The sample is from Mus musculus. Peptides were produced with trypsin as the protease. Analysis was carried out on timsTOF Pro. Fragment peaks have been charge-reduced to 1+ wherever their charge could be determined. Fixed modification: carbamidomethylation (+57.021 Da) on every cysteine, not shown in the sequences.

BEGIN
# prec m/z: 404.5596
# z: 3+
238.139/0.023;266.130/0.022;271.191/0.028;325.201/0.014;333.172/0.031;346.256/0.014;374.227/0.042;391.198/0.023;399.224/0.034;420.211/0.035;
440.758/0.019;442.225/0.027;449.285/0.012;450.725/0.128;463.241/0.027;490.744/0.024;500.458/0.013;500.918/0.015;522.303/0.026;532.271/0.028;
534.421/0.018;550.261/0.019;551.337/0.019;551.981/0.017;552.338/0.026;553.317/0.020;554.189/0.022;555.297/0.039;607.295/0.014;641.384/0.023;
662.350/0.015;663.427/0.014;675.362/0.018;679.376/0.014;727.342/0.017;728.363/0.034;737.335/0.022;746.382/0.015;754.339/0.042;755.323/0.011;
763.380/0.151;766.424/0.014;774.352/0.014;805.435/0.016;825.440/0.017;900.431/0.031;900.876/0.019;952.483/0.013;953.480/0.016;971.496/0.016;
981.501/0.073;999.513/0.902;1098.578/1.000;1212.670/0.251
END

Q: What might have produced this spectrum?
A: IVVHK(+86.04)ESGEK
Assignment confidence: probable

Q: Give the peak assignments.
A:
| m/z | ion |
|---|---|
| 1098.58 | y9+ |
| 999.51 | y8+ |
| 763.38 | y6+ |
| 450.73 | y7++ |
| 981.50 | y8-H2O+ |
| 420.21 | y4+ |
| 333.17 | y3+ |
| 900.43 | y7+ |
| 663.43 | b5+ |
| 449.29 | b4+ |

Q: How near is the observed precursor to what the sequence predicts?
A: Error in ppm: +1.0 (calculated m/z 404.5592).

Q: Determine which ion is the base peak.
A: m/z 1098.578 is y9+: the last 9 residues (VVHKESGEK), charge 1+.

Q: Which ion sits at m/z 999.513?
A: The peak at m/z 999.513 comes from y8+, that is, the last 8 residues (VHKESGEK), charge 1+.

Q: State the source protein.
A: Murinoglobulin-1 (Mug1, P28665), residues 205 to 214.